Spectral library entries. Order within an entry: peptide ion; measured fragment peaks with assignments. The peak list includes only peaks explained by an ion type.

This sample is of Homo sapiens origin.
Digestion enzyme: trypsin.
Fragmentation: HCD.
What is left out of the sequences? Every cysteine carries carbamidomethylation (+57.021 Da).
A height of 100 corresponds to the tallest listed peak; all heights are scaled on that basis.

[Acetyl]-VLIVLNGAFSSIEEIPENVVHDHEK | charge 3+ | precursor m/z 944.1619
120.08  7.8% [imm. F], 185.17  8.6% [internal IV-CO], 213.16  7.5% [internal IV],
227.18  7.2% [a2], 243.11  5.8% [internal NGA], 255.17  100.0% [b2],
326.24  6.4% [internal LIV], 340.26  12.3% [a3], 368.26  97.3% [b3],
413.22  9.8% [y3], 467.32  57.4% [b4], 528.24  8.6% [y4],
580.41  8.9% [b5], 602.29  12.6% [y10++], 665.30  15.6% [y5],
751.47  8.2% [b7], 764.37  13.4% [y6], 931.45  8.5% [y16++],
1004.99  9.9% [y17++], 1040.51  6.7% [y18++], 1069.02  21.9% [y19++],
1069.52  31.4% [y19++ isotope], 1117.53  6.3% [y20-NH3++], 1126.04  35.5% [y20++],
1173.57  7.7% [y21-H2O++], 1182.58  43.6% [y21++], 1185.56  5.6% [y10-H2O],
1203.58  96.9% [y10], 1223.60  11.0% [y22-NH3++], 1232.13  18.6% [y22++],
1232.62  32.6% [y22++ isotope], 1288.65  6.4% [y23++], 1316.67  15.0% [y11],
1445.71  10.3% [y12], 1574.74  16.6% [y13], 1774.87  5.8% [y15]
Chance of being right: 0.99

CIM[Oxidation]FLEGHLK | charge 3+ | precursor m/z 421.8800
102.06  9.2% [imm. E], 110.07  37.8% [imm. H], 120.08  100.0% [imm. F],
129.10  32.7% [y1-H2O], 130.09  28.0% [y1-NH3], 133.04  29.5% [a1],
147.11  32.7% [y1], 195.09  28.4% [internal GH], 246.13  81.4% [a2],
260.20  25.2% [y2], 274.12  49.2% [b2], 306.12  32.8% [internal EGH-H2O],
308.17  9.6% [internal GHL], 324.13  50.6% [internal EGH], 357.16  20.1% [b3-CH4SO],
397.26  9.6% [y3], 408.20  10.4% [internal IM[Oxidation]F], 437.21  33.5% [internal LEGH],
454.28  47.7% [y4], 565.31  41.8% [y5-H2O], 568.23  41.5% [b4],
583.32  83.2% [y5], 696.41  42.0% [y6], 843.47  22.2% [y7]
Chance of being right: 0.99

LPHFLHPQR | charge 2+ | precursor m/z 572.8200
110.07  27.9% [imm. H], 120.08  10.9% [imm. F], 175.12  26.9% [y1],
211.14  8.3% [b2], 235.12  11.6% [internal PH], 285.13  11.1% [internal HF],
330.19  8.9% [b3-H2O], 348.20  8.3% [b3], 400.23  40.4% [y3],
467.75  100.0% [y7++], 516.28  42.3% [y8++], 537.29  23.4% [y4],
563.82  43.8% [p-H2O++], 650.37  45.7% [y5], 797.44  50.8% [y6],
934.51  25.9% [y7]
Chance of being right: 0.99

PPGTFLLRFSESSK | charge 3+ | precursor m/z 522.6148
120.08  7.3% [imm. F], 129.10  17.3% [y1-H2O], 130.09  17.2% [y1-NH3],
147.11  19.5% [y1], 155.08  10.6% [internal PG], 234.15  14.0% [y2],
321.18  7.0% [y3], 623.34  4.6% [b11++], 657.86  9.4% [y11++],
658.35  3.6% [b12-NH3++], 666.86  9.9% [b12++], 686.37  28.1% [y12++],
710.38  8.9% [b13++], 725.90  6.2% [y13-H2O++], 726.40  10.2% [y13-H2O++ isotope],
734.89  100.0% [y13++], 953.52  4.8% [y8]
Chance of being right: 0.99